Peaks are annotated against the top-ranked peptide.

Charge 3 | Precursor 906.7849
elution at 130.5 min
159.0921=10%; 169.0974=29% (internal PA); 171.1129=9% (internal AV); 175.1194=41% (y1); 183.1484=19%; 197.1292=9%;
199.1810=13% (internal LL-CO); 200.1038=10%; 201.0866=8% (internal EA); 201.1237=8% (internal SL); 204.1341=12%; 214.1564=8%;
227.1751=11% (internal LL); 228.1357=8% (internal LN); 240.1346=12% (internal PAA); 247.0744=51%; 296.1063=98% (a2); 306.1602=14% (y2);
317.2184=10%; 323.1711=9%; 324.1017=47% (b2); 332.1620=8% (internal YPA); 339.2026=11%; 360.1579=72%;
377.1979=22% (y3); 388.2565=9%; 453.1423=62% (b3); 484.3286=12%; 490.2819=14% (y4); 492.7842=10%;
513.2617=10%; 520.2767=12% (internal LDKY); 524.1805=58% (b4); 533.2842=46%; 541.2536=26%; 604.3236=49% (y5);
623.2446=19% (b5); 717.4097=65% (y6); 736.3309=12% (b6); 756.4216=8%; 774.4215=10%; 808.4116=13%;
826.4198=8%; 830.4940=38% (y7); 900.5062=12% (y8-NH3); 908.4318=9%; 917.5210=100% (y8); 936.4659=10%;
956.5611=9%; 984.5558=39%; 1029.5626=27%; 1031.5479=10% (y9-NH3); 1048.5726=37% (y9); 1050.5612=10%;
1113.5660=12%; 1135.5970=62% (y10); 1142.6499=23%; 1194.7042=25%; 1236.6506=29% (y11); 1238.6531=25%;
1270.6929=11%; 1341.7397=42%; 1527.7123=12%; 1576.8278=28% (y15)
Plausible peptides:
- C[Carbamidomethyl]YEAVLDKYPAATTSMSLLNLAMR - confident
Molecular formula: C118H192N30O37S3
Calculated monoisotopic mass: 2717.3227 Da
Precursor error: +3.7 ppm
Intensity explained: 60%
Backbone bonds with an ion: 17 of 23
Source protein: Adenylyl-sulfate kinase (sat, Q5LV02)
Protein positions: 240-263
Taxon: Ruegeria pomeroyi
Residues the ladder does not order: C1-Y2, D7-Y9, P10-T13
Probable second peptide in the scan: MDLIAQLEAEQIAALGK [z=2] - 204.1341 (y2); 247.0744 (b2); 317.2184 (y3); 360.1579 (b3); 388.2565 (y4); 1029.5626 (y10); 1142.6499 (y11); 1341.7397 (y13)

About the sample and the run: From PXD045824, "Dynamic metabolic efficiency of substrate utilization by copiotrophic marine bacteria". The study covers Alteromonas macleodii and Ruegeria pomeroyi DSS-3. Sample details: strain: DSS-3; material: cells; medium: acetate. Proteolysis: trypsin. Instrument of acquisition: Orbitrap Fusion.